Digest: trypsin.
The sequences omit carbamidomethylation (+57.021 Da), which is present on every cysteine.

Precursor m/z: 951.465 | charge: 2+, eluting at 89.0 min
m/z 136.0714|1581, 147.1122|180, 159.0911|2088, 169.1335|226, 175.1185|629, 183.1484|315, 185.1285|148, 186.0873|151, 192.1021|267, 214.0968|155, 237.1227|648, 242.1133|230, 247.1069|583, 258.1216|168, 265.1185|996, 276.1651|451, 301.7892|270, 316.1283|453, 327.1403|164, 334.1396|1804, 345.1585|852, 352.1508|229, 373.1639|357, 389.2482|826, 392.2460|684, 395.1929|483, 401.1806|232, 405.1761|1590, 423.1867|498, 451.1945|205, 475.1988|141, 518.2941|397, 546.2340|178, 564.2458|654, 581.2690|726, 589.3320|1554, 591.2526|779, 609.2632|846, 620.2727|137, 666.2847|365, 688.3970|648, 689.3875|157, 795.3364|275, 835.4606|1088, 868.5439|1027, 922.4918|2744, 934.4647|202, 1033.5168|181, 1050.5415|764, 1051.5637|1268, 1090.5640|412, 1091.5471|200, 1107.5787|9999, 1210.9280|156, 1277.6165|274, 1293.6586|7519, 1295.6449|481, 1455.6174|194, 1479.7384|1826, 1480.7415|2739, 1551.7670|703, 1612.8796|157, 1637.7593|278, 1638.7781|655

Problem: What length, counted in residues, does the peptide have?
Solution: The peptide has 16 residues.

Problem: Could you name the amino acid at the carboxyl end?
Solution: R, that is, arginine.

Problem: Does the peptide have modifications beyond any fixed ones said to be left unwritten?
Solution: The answer is no.

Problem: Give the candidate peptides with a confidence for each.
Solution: YTSAWWGQSFVAELTR (very strong, 99%)

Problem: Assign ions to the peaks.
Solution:
159.0911  W immonium
175.1185  y1
186.0873  int GQ
237.1227  a2
247.1069  b2-18
258.1216  int AW
265.1185  b2
276.1651  y2
334.1396  b3-18
352.1508  b3
373.1639  int WW
389.2482  y3
395.1929  a4
405.1761  b4-18
423.1867  b4
518.2941  y4
581.2690  a5
589.3320  y5
591.2526  b5-18
609.2632  b5
688.3970  y6
795.3364  b6
835.4606  y7
922.4918  y8
1033.5168  y9-17
1050.5415  y9
1090.5640  y10-17
1107.5787  y10
1293.6586  y11
1479.7384  y12
1480.7415  y12 iso1

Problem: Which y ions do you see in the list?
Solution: y1, y2, y3, y4, y5, y6, y7, y8, y9, y10, y11 and y12.

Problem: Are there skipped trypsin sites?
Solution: None present.

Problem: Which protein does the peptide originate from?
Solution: Trehalose-6-phosphate synthase (SMACR_06043, A0A8S8ZHB7), residues 462 to 477.

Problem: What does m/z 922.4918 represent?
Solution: m/z 922.4918 represents y8, namely the last 8 residues (SFVAELTR), charge 1+.